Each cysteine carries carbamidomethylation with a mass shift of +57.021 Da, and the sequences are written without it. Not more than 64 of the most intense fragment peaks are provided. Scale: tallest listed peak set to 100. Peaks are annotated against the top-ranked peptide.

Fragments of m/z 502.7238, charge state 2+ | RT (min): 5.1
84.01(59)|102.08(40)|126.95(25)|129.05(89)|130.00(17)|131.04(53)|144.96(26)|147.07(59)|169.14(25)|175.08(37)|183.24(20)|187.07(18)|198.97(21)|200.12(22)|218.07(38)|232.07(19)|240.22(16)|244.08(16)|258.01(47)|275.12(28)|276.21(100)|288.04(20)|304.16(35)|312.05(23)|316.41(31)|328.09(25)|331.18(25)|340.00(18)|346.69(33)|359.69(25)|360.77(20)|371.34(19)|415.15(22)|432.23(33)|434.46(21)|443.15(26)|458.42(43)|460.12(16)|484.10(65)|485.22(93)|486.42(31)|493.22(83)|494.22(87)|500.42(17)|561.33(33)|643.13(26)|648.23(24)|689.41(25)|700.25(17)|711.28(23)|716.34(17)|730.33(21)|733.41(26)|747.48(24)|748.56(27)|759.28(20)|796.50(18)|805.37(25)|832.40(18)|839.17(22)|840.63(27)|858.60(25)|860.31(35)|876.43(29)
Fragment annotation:
mz,ion
175.08,y1
304.16,y2
432.23,y3
561.33,y4
689.41,y5
860.31,y7
144.96,b2
415.15,y3-17
126.95,b2-18
Proposed peptides:
* GSGNQEQER - very likely
Mods: none
Chemical formula: C37H61N15O18
Calculated monoisotopic mass: 1003.4319 Da
Matched intensity: 13%
Protein: Androgen-induced gene 1 protein (AIG1, Q9NVV5)
Organism: Homo sapiens
Neutral mass: 1003.433 Da

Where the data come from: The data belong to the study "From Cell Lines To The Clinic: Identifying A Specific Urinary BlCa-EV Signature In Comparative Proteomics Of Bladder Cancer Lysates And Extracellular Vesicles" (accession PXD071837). The origin of the sample is Homo sapiens. The peptides result from digestion with trypsin. Fragmentation by HCD; spectra measured on Orbitrap Eclipse. MS2 resolution: low (0.5 m/z tolerance).